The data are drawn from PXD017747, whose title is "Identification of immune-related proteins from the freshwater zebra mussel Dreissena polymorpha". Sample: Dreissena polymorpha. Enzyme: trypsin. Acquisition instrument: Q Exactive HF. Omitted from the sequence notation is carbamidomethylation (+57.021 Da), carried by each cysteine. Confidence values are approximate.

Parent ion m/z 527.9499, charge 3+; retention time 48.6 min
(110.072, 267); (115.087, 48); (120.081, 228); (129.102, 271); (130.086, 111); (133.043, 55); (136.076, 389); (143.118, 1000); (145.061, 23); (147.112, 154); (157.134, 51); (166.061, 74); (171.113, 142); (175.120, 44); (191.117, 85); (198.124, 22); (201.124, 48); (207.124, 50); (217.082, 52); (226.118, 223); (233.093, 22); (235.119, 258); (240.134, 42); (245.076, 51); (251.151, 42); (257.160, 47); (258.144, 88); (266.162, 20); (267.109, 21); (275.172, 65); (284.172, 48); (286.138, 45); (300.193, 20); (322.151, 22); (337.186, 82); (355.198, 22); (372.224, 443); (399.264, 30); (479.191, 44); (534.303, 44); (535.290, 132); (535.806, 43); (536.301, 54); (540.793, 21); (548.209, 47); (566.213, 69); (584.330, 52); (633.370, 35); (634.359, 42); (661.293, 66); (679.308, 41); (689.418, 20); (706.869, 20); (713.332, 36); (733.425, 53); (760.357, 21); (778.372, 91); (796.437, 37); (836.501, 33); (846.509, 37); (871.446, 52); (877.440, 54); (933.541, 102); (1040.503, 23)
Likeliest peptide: GLDEPHSIVVYPQK
Probability: 99%
Other contenders: none
PTMs: none; Elemental formula: C72H112N18O22; Precursor mass error: +5.1 ppm; Cleavages seen: 12 of 13; Protein match: Uncharacterized protein (DPMN_031694, A0A9D4RJK0); Protein positions: 164-177; Precursor neutral mass: 1580.828 Da; Residues whose order the peaks leave open: G1-L2
Labelled peaks:
143.118 → a2
372.224 → y3
136.076 → imm Y
129.102 → y1-H2O
110.072 → imm H
235.119 → internal PH
226.118 → internal PQ
147.112 → y1
171.113 → b2
535.290 → y4
130.086 → y1-NH3
933.541 → y8
258.144 → a3
275.172 → y2
733.425 → y6
584.330 → y10(2+)
217.082 → internal DE-CO
245.076 → internal DE
207.124 → internal PH-CO
201.124 → internal SI
257.160 → y2-H2O
286.138 → b3
479.191 → internal DEPH
534.303 → internal PHSIV
535.806 → y9(2+)
634.359 → y5
846.509 → y7
633.370 → internal PHSIVV
355.198 → y3-NH3
322.151 → internal PHS
198.124 → internal PQ-CO
300.193 → internal SIV